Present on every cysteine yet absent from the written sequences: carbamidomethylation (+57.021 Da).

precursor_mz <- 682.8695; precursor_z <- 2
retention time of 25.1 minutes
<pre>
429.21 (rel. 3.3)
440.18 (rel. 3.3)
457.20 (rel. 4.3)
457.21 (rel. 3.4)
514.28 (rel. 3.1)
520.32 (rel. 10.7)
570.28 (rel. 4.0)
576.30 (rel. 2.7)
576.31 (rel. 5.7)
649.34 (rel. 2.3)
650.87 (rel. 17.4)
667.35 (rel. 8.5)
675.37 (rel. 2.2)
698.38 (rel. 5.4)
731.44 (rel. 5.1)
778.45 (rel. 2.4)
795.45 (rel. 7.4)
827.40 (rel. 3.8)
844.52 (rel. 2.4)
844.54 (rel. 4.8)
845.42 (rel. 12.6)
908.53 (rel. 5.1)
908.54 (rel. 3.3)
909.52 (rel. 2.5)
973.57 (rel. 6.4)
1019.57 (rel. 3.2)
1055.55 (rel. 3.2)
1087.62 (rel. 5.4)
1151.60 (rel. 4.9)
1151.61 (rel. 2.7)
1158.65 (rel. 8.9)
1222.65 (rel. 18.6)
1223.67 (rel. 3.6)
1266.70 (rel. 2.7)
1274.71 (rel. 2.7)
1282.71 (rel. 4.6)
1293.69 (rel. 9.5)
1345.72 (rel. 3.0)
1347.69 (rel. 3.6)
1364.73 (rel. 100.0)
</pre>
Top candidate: AAANELKM[Oxidation]PLYK [secure]
Mods: oxidation on M8; Precursor mass error: +5.5 ppm; From protein: Enolase (eno, A0A3M7TCH9); Protein positions: 120-131; Taxon: Chryseobacterium nematophagum; Precursor neutral mass: 1363.724 Da; Order not fixed by the main ion series: N4-E5, P9-L10, Y11-K12
Fragment ions:
440.18,b5-NH3
457.21,b5
520.32,y4
570.28,b6
576.31,y9 2+
650.87,precursor-CH4SO 2+
667.35,y5
698.38,b7
731.44,y6-CH4SO
795.45,y6
827.40,b8-H2O
845.42,b8
908.53,y7
973.57,y8-CH4SO
1019.57,y8-H2O
1055.55,b10
1087.62,y9-CH4SO
1151.61,y9
1158.65,y10-CH4SO
1222.65,y10
1293.69,y11
1364.73,precursor

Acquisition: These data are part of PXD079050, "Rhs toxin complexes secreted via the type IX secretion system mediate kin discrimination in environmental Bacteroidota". Sample origin: Chryseobacterium nematophagum. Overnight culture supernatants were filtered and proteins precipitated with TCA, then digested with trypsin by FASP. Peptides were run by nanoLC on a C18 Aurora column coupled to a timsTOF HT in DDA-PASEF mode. Sample conditions: material: culture supernatant (secreted proteins); time: overnight culture; extract: TCA precipitation. Peptides were generated by digestion with trypsin. Mass spectrometer used: timsTOF HT.